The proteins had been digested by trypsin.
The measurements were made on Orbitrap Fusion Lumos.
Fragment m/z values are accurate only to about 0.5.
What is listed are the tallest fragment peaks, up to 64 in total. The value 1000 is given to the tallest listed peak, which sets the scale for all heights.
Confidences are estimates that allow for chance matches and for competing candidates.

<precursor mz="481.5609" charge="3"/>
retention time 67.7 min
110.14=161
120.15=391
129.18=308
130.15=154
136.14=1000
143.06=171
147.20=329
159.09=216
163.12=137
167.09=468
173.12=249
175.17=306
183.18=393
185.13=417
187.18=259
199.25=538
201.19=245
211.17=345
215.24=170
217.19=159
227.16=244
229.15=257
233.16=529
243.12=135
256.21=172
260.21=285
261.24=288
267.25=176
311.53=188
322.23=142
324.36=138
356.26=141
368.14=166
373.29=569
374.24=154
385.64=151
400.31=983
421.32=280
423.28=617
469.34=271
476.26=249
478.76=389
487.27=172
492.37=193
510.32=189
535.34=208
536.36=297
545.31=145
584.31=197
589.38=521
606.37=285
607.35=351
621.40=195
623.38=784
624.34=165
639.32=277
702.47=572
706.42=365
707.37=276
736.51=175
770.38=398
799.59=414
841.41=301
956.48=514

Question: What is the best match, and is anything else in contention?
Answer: EMLLDAMEHPEK
Estimated confidence: high

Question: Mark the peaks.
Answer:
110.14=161 H immonium
120.15=391 ?
129.18=308 y1-H2O+
130.15=154 ?
136.14=1000 ?
143.06=171 ?
147.20=329 y1+
159.09=216 ?
163.12=137 ?
167.09=468 ?
173.12=249 ?
175.17=306 ?
183.18=393 ?
185.13=417 ?
187.18=259 y3++
199.25=538 ?
201.19=245 ?
211.17=345 ?
215.24=170 ?
217.19=159 ?
227.16=244 ?
229.15=257 ?
233.16=529 a2+
243.12=135 b2-H2O+
256.21=172 ?
260.21=285 ?
261.24=288 b2+
267.25=176 ?
311.53=188 ?
322.23=142 ?
324.36=138 ?
356.26=141 b3-H2O+ or y3-NH3+
368.14=166 ?
373.29=569 y3+
374.24=154 ?
385.64=151 y6++
400.31=983 ?
421.32=280 y7++
423.28=617 ?
469.34=271 b4-H2O+
476.26=249 ?
478.76=389 y8++
487.27=172 b4+
492.37=193 ?
510.32=189 y4+
535.34=208 y9++
536.36=297 ?
545.31=145 ?
584.31=197 b10++ or b5-H2O+
589.38=521 ?
606.37=285 ?
607.35=351 ?
621.40=195 ?
623.38=784 ?
624.34=165 ?
639.32=277 y5+
702.47=572 ?
706.42=365 ?
707.37=276 ?
736.51=175 ?
770.38=398 y6+
799.59=414 ?
841.41=301 y7+
956.48=514 y8+

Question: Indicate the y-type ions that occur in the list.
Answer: y1, y3, y4, y5, y6, y7, y8 and y9.